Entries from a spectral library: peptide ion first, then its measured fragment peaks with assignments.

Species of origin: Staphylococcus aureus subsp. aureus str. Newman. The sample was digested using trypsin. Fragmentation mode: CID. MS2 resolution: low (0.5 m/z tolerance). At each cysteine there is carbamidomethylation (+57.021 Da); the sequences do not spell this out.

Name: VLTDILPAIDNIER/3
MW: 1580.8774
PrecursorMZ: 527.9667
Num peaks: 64
175.25 3 y1
213.05 4
299.22 3
304.14 8 y2
323.57 4
328.30 5
330.25 4
376.82 5 b7^2
380.27 9 y6^2
399.24 4
415.25 4
417.29 5 y3
425.55 3
427.21 3
429.29 8 b4
443.32 7
455.62 17
459.86 7
464.32 100 y8^2
468.85 9 b9^2
471.20 3
483.49 5
492.44 5
493.58 6
496.44 3
499.59 6
500.31 9
505.54 4
507.31 5
509.54 4
510.28 21
511.51 6
512.59 5
514.21 10
516.22 21
518.86 7
519.49 3
520.93 6 y9^2
542.43 11 b5
556.44 3
595.47 4
626.55 5
629.38 8 y5-NH3
630.94 6
637.54 16 b6-H2O
640.08 5
646.50 48 y5
647.76 8
655.51 29 b6
676.90 8
678.79 8
685.39 34 y12^2
691.41 10
692.05 8
695.59 3
706.04 8
706.80 6
710.44 3
728.67 5
759.54 11 y6
805.61 7 b8-H2O
823.60 17 b8
829.67 4
927.62 18 y8
Match probability: 99%

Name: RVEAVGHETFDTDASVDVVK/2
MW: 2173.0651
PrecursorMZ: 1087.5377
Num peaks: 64
555.37 9 b5
697.67 5
717.50 14 y7
720.56 5
730.00 4
749.42 5 b7
764.92 7 b14^2
799.65 12
801.07 4
808.29 6
808.96 9
828.55 5
837.46 7
838.08 5
849.26 11
850.17 4
871.44 4
872.63 5
878.56 8 b8
895.08 11
906.94 11
915.75 100 b17^2
916.55 12
933.55 18 y9
934.63 9 y9 isotope
942.75 5
950.78 7
951.52 4
956.21 9 b18-H2O^2
957.05 7
965.29 53 b18^2
966.09 9
972.00 6
981.12 5
1005.72 16 b19-H2O^2
1014.90 26
1015.69 8
1021.46 8
1023.80 7
1048.54 4 y10
1060.70 7
1065.76 10
1069.90 25
1070.65 12
1071.39 5
1078.84 5 prec-H2O^2
1126.76 5 b10
1127.68 4 b10 isotope
1175.69 7
1241.67 38 b11
1242.80 12 b11 isotope
1296.74 5 y12
1303.83 5
1339.87 4
1432.90 6
1440.71 5 b13-NH3
1457.76 36 b13
1458.71 17 b13 isotope
1459.64 4
1528.89 4 b14
1529.88 6
1829.92 10 b17
1830.92 9 b17 isotope
1915.02 7
Match probability: 99%

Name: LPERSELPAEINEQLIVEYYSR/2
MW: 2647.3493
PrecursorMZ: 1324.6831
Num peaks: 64
496.46 7 b4
588.23 25 y4
589.46 6
667.33 8
684.47 11 a6
696.43 7
712.43 36 b6
713.47 9 b6 isotope
717.38 9 y5
816.46 9 y6
825.47 18 b7
826.51 7 b7 isotope
929.46 20 y7
1042.70 7 y8
1094.65 13 a10
1104.55 10 b10-H2O
1105.56 7
1121.84 6
1122.67 50 b10
1123.63 13 b10 isotope
1137.75 6
1146.76 42
1155.08 88 y19^2
1155.72 100
1170.71 28 y9
1171.73 22 y9 isotope
1172.80 7
1211.27 10
1219.92 30 y20^2
1235.68 10 b11
1251.13 6
1268.93 13
1282.00 6
1294.59 6
1299.16 17
1303.72 7
1307.03 44
1307.74 36
1308.59 11
1309.95 13
1316.06 8
1413.78 11 y11
1414.85 10 y11 isotope
1478.90 28 b13
1479.83 9 b13 isotope
1510.91 7
1526.83 46 y12
1527.82 33 y12 isotope
1528.70 7
1606.95 9 b14
1627.13 7
1656.94 9
1721.07 8
1791.04 6
1805.63 9
1806.86 12 y15-NH3
1823.97 58 y15
1824.92 42 y15 isotope
1825.82 11
1833.08 18 b16
1932.13 10 b17
1936.94 48 y16
1938.09 29 y16 isotope
1938.94 6
Match probability: 99%

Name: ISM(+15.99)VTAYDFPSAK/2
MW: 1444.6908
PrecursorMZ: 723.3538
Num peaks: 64
242.20 4
348.08 7 b3
390.27 6
402.25 19 y4
419.33 4 a4
447.22 7 b4
512.29 6
530.28 7 b5-H2O
548.35 7 b5
549.36 19 y5
570.40 6
583.37 5
588.44 6
591.43 4 a6
592.33 5
601.29 10 b6-H2O
614.68 27
615.44 100
618.69 4
619.48 12 b6
623.31 22 y11^2
664.38 23 y6
665.84 5
666.78 15 y12^2
669.35 3
670.53 4
682.47 5
688.41 7
691.53 11
692.39 4
696.61 3
700.61 7
701.98 55
705.42 12
706.34 9
707.55 4
711.35 4
714.11 46 prec-H2O^2
714.87 7
764.34 4 b7-H2O
782.39 8 b7
783.50 4 b7 isotope
827.42 47 y7
845.39 4
853.56 4
875.48 4
888.43 4
891.27 6
897.45 10 b8
898.46 46 y8
945.31 12
946.14 4
999.48 66 y9
1018.51 5
1019.46 12
1020.59 4
1026.88 9
1044.47 14 b9
1098.61 20 y10
1175.54 11
1176.55 8
1229.64 11
1230.75 4
1299.75 5 b12
Match probability: 99%